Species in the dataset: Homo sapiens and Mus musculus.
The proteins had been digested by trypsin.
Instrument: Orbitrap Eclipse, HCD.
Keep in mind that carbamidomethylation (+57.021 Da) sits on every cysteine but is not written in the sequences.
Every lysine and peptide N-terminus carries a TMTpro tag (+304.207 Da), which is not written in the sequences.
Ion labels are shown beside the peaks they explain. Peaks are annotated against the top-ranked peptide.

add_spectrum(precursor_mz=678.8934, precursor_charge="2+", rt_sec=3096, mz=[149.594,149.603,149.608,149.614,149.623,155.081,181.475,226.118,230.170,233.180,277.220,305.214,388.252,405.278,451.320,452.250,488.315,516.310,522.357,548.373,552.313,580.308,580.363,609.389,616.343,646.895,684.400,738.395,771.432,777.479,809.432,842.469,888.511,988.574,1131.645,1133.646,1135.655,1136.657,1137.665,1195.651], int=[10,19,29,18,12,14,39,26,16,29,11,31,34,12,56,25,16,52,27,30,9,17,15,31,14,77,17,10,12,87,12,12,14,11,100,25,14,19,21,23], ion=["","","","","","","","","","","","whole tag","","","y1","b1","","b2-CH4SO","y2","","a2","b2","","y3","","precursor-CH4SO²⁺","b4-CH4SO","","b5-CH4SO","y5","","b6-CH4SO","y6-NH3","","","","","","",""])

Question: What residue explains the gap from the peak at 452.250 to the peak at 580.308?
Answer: It works out to 128.058, which fits glutamine (Q) (residue mass 128.059).

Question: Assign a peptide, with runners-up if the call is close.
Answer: M[Oxidation]QPASAK
Posterior probability: 0.99
Not ruled out: nothing close

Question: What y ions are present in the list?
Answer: y1, y2, y3 and y5.